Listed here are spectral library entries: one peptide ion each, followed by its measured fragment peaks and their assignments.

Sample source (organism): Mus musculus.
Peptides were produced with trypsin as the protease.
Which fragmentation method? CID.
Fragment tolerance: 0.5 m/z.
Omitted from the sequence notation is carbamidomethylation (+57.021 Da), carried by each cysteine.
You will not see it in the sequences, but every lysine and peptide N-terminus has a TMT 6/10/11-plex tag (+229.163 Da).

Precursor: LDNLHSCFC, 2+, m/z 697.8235
688.9=1.000 "precursor-18(2+)";
608.7=0.988 "b8(2+)";
822.3=0.548 "b5";
535.3=0.417 "b7(2+)";
563.3=0.379;
676.5=0.356;
594.8=0.327;
685.5=0.319 "b4";
645.0=0.317;
572.9=0.269 "y4";
909.4=0.266 "b6";
526.3=0.243;
662.5=0.236;
326.2=0.207 "y2";
671.4=0.183;
675.8=0.171;
665.8=0.160;
486.1=0.146 "y3";
677.4=0.143;
679.9=0.138;
682.6=0.138;
458.2=0.133 "b2";
710.1=0.126 "y5";
455.2=0.124 "b6(2+)";
667.0=0.124;
686.6=0.124 "b4 M+1";
411.6=0.123;
691.6=0.111;
937.2=0.104 "y7";
521.3=0.094;
823.3=0.094;
1069.4=0.091 "b7";
657.2=0.090;
395.1=0.084;
490.0=0.083;
850.3=0.081;
538.6=0.081;
675.1=0.075;
888.1=0.070;
599.8=0.059;
663.4=0.055;
888.7=0.054;
643.3=0.053;
549.4=0.052;
874.1=0.051;
687.6=0.051;
633.6=0.049;
688.2=0.046;
308.1=0.043 "y2-18";
555.2=0.042;
418.2=0.042;
304.2=0.042;
793.7=0.041;
967.5=0.040;
475.2=0.040;
557.2=0.040;
609.5=0.039;
1216.5=0.039 "b8";
587.5=0.039;
614.2=0.039;
585.6=0.039;
1051.3=0.038;
480.8=0.038;
737.8=0.037
Confidence in the match: 99%

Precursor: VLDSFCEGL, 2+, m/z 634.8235
569.2=1.000;
625.7=0.942 "precursor-18(2+)";
951.3=0.396 "b6";
540.6=0.376;
1080.3=0.300 "b7";
791.2=0.295 "b5";
495.2=0.295;
478.1=0.175 "y4";
1137.3=0.130 "b8";
476.1=0.125;
318.1=0.119 "y3";
726.2=0.105;
622.9=0.090;
616.8=0.089;
628.7=0.074;
442.2=0.070 "b2";
560.2=0.070;
557.2=0.060 "b3";
827.3=0.059 "y7";
300.2=0.057 "y3-18";
619.7=0.051;
644.2=0.048 "b4";
712.1=0.046 "y6";
189.1=0.045 "y2";
940.2=0.044 "y8";
620.7=0.044;
376.2=0.039;
624.8=0.037;
329.1=0.036 "b1";
614.2=0.035;
585.4=0.035;
290.0=0.034;
792.1=0.032 "b5 M+1";
621.6=0.032;
610.1=0.032;
600.0=0.030;
624.0=0.029;
603.2=0.029;
531.6=0.028;
590.5=0.027;
613.5=0.026;
347.1=0.024;
678.3=0.024;
618.2=0.024;
578.1=0.023;
716.7=0.023;
655.3=0.023;
556.3=0.022;
698.0=0.022;
615.3=0.022;
430.7=0.022;
1081.5=0.022;
704.5=0.021;
577.5=0.021;
563.8=0.020;
601.2=0.020;
764.6=0.020;
460.0=0.020 "y4-18";
738.5=0.020;
611.1=0.020;
806.1=0.019;
599.0=0.019;
555.1=0.018;
809.0=0.018
Confidence in the match: 99%